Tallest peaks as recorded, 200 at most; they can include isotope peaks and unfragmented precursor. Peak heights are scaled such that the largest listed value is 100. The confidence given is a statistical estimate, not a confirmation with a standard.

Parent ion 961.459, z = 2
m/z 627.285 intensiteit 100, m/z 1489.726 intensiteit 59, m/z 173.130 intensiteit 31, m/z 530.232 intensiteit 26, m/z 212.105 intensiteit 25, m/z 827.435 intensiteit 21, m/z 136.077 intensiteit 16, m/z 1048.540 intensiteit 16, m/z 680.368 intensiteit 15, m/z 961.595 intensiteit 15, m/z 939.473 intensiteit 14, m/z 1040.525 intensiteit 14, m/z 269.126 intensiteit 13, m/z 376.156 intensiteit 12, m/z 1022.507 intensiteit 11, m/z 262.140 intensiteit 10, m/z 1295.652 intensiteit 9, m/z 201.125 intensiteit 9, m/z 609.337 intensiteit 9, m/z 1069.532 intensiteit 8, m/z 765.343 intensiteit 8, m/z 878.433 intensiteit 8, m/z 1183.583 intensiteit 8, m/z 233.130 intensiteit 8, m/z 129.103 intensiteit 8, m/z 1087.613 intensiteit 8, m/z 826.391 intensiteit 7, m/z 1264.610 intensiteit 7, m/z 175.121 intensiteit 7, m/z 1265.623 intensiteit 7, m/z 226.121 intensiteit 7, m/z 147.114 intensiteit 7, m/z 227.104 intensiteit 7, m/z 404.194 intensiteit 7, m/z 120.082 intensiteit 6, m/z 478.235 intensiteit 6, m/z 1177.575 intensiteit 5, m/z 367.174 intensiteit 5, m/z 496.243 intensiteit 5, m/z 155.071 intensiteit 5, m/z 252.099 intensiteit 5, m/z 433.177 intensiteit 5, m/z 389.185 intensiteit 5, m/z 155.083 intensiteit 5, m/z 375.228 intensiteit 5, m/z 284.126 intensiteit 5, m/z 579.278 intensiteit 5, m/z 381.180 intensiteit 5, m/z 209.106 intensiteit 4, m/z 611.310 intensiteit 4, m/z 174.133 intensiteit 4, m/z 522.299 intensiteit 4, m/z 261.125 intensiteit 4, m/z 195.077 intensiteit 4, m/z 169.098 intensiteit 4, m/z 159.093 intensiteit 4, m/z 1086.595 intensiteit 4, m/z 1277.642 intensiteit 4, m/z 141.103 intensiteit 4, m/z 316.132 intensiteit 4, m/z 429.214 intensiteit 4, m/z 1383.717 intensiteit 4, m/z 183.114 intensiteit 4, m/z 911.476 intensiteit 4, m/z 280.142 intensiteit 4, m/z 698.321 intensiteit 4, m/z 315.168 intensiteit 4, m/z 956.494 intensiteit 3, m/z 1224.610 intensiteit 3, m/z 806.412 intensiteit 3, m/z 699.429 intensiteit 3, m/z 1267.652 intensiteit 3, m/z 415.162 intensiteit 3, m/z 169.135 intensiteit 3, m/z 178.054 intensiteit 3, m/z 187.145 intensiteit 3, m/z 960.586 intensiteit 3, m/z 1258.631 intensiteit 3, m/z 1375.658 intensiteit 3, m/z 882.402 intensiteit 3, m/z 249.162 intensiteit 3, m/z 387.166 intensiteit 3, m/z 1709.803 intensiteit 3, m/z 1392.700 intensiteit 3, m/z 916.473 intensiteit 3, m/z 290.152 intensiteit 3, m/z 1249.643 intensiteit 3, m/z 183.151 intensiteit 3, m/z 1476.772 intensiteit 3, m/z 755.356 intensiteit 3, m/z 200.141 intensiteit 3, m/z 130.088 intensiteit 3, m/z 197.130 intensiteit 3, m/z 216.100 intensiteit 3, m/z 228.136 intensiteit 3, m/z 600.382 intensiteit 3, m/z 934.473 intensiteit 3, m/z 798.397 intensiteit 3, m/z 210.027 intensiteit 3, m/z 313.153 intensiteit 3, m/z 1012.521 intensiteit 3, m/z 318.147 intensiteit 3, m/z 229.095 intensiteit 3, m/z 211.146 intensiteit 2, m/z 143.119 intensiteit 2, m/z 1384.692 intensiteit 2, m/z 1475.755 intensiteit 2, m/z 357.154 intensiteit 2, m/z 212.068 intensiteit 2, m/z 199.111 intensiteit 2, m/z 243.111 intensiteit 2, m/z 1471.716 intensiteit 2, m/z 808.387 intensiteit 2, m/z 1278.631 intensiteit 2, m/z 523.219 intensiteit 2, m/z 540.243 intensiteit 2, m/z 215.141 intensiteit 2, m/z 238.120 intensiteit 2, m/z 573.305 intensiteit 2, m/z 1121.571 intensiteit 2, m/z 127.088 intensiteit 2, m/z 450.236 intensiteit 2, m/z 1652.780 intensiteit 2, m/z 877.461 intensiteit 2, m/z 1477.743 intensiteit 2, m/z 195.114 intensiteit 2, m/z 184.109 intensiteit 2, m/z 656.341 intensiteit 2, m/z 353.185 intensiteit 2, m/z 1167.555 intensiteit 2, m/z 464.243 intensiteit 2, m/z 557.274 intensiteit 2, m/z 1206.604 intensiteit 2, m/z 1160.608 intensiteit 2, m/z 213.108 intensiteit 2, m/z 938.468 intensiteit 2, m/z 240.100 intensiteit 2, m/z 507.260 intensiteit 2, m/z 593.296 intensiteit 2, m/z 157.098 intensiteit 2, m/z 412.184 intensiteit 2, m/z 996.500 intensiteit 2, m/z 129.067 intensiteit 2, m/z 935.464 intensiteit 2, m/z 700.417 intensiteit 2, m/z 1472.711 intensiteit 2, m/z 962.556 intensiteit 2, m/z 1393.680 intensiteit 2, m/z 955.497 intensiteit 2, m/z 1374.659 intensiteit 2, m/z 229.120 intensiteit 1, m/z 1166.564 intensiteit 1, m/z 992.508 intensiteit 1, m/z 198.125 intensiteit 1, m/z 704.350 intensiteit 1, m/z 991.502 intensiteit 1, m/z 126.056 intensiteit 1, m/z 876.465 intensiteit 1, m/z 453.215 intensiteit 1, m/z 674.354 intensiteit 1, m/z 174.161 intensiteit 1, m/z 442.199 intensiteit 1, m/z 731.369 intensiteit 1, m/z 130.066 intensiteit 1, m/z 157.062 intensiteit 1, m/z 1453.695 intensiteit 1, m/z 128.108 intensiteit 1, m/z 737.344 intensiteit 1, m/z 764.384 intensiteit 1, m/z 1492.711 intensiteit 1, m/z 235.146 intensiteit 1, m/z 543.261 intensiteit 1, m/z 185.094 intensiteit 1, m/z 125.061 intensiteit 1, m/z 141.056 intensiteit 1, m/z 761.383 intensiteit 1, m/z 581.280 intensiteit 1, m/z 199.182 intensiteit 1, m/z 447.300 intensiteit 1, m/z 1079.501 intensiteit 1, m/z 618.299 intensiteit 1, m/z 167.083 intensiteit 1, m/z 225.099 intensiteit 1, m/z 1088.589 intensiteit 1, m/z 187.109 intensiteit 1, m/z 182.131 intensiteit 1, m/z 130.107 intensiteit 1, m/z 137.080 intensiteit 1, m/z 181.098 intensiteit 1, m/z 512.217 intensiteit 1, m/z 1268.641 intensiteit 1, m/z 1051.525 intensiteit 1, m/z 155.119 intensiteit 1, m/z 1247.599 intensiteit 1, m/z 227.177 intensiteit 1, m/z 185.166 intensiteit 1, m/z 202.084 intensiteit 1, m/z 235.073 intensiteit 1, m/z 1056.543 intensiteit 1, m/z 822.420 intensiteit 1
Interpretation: AHASPFSGALTPSAPPGPEM
How sure: confident, 99%
Other contenders: none found
Mods: none
Calculated mass: 1920.9040 Da
Bond coverage: 14 of 19
Source protein: Protein transport protein Sec16A (SEC16A, O15027)
Position in protein: 119-138
Observed mass: 1920.903 Da
Residues the ladder does not order: A1-H2, P5-S7, P12-S13, E19-M20
Marked peaks: F immonium 120.082 | b2+ 209.106 | internal SGA 216.100 | b3+ 280.142 | internal GPE 284.126 | internal PSAP 353.185 | b4+ 367.174 | y3+ 376.156 | internal PGPE 381.180 | internal PFSG 389.185 | y4-H2O+ 415.162 | y4+ 433.177 | internal PSAPP 450.236 | internal PPGPE 478.235 | internal PSAPPG 507.260 | y5-H2O+ 512.217 | y5+ 530.232 | internal PFSGAL 573.305 | y6+ 627.285 | b7+ 698.321 | b8-H2O+ 737.344 | b8+ 755.356 | a9+ 798.397 | b9-H2O+ 808.387 | b18++ 822.420 | b9+ 826.391 | y9+ 882.402 | a10+ 911.476 | b10+ 939.473 | b11-H2O+ 1022.507 | b11+ 1040.525 | b13-H2O+ 1206.604 | b13+ 1224.610 | a14+ 1267.652 | b14-H2O+ 1277.642 | b14+ 1295.652 | b15+ 1392.700

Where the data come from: Taxonomy: Homo sapiens. Sample details: strain: Jurkat clone E6-1; material: cells; medium: RPMI-1640 with 10% FBS. The protease used was trypsin. The instrument was Q Exactive. The peak lists were processed by MaxQuant, which moves fragments of known charge to their 1+ m/z.